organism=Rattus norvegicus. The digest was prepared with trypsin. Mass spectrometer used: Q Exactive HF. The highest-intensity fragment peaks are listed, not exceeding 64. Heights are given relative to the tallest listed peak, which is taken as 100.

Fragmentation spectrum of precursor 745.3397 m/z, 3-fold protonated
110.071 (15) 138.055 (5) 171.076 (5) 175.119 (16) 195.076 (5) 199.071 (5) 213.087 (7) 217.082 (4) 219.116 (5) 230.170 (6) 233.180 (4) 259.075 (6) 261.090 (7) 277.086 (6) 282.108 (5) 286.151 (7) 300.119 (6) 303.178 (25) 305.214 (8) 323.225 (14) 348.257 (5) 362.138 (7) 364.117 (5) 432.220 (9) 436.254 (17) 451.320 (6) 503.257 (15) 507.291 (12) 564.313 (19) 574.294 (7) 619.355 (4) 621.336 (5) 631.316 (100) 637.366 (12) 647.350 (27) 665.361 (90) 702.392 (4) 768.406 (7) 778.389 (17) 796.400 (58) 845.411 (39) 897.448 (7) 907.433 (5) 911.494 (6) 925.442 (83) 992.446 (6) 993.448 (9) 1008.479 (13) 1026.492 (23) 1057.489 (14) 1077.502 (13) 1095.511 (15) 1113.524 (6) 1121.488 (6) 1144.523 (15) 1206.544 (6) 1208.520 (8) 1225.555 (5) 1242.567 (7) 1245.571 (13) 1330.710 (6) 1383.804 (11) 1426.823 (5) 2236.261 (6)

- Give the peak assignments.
  y1 +R 175.119 | y2 +Q 303.178 | y3 +E 432.220 | y4 +A 503.257 | y5 +A 574.294 | y6 +G 631.316 | y8 +VN[Deamidated] 845.411 | y9 +M[Oxidation] 992.446 | y10 +E 1121.488 | y11 +S 1208.520 | b1 +[TMTpro]-M 436.254 | b2 +A 507.291 | b3 +G 564.313 | b4 +T 665.361 | b5 +M 796.400 | b6 +E 925.442 | b7 +T 1026.492 | b8 +S 1113.524 | b9 +E 1242.567 | y2-17 286.151 | y10-64 1057.489 | y11-64 1144.523 | y12-64 1245.571 | b4-18 647.350 | b5-18 778.389 | b6-18 907.433 | b7-18 1008.479 | b8-18 1095.511 | a4 637.366 | a5 768.406 | a6 897.448 | internal SE-18 199.071 | internal SE 217.082 | internal EM[Oxidation]-18 259.075 | internal ME 261.090 | internal EM[Oxidation] 277.086 | internal TME 362.138 | internal SEM[Oxidation] 364.117 | whole tag 305.214

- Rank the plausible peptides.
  {"[TMTpro]-MAGTMETSEM[Oxidation]VN[Deamidated]GAAEQR": "very strong, 98%"}